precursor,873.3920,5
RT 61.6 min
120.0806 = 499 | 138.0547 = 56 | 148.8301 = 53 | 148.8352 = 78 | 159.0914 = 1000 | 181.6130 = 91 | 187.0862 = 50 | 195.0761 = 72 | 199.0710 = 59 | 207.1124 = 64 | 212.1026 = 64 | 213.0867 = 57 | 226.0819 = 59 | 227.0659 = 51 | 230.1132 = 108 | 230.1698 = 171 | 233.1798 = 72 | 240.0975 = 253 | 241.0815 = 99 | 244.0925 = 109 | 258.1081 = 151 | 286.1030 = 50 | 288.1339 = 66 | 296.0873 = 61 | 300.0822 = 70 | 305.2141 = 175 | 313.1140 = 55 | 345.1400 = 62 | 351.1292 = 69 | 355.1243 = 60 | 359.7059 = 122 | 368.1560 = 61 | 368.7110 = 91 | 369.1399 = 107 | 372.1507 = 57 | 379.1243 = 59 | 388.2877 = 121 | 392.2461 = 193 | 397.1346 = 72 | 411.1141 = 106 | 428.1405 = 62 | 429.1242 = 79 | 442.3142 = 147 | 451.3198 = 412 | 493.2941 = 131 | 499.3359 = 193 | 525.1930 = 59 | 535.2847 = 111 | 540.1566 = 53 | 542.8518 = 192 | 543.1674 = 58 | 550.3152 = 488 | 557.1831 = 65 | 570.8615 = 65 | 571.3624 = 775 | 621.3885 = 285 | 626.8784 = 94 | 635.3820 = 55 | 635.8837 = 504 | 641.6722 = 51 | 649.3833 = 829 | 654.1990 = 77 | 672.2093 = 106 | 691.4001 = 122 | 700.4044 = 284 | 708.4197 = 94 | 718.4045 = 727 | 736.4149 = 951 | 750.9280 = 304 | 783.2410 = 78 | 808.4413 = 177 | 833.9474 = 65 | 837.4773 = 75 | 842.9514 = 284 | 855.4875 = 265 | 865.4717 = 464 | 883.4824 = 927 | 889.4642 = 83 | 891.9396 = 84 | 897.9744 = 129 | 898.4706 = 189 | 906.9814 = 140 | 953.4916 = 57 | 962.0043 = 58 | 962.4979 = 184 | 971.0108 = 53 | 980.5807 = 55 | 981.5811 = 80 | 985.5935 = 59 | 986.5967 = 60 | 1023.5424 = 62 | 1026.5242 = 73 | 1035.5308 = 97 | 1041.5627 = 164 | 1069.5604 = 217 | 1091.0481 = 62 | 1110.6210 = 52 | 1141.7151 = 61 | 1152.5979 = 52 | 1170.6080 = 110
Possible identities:
1. (tmtpro)-STGVSFWTQDS(ph)DENEQEQQS(ph)DTEEGSNK(tmtpro)K(tmtpro) [95%]
Formula: C157[13C]21H277N41[15N]6O75P2; Error: -1.6 ppm; Explained intensity: 74%; Bonds covered: 18 of 28; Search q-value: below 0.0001; From protein: Protein phosphatase 1 regulatory subunit 12A (PPP1R12A, O14974); Location: 852-880; Taxon: Homo sapiens; Observed mass: 4361.924 Da; Order not shown by the fragments: Q9-Q19
Matched peaks: immonium F at 120.0806, immonium W at 159.0914, int TQ-H2O at 212.1026, int TQ at 230.1132, int EQ-H2O at 240.0975, int QD at 244.0925, int EQ at 258.1081, int WT at 288.1339, tag ion at 305.2141, int TQD at 345.1400, int NEQ at 372.1507, b1 at 392.2461, y2^2 at 442.3142, y1 at 451.3198, b2 at 493.2941, y3^2 at 499.3359, y4^2 at 542.8518, b3 at 550.3152, y5^2 at 571.3624, a4 at 621.3885, y6-H2O^2 at 626.8784, y6^2 at 635.8837, b4 at 649.3833, y7-H2O^2 at 691.4001, y7^2 at 700.4044, a5 at 708.4197, b5-H2O at 718.4045, b5 at 736.4149, y8^2 at 750.9280, y9^2 at 808.4413, y10-H3PO4^2 at 842.9514, a6 at 855.4875, b6-H2O at 865.4717, b6 at 883.4824, y10^2 at 891.9396, y11-H3PO4^2 at 906.9814, y12-H3PO4^2 at 971.0108, y13-H3PO4^2 at 1035.5308, a7 at 1041.5627, b7 at 1069.5604, y5 at 1141.7151, b8-H2O at 1152.5979, b8 at 1170.6080

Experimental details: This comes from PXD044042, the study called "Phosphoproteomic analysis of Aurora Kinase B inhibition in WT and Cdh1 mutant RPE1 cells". Biological source: Homo sapiens. The sample: strain: RPE1; material: cells; tmt mix: wild type and Cdh1 mutant, barasertib and untreated. For digestion, trypsin was used. The instrument was Orbitrap Eclipse, and the fragmentation method was HCD.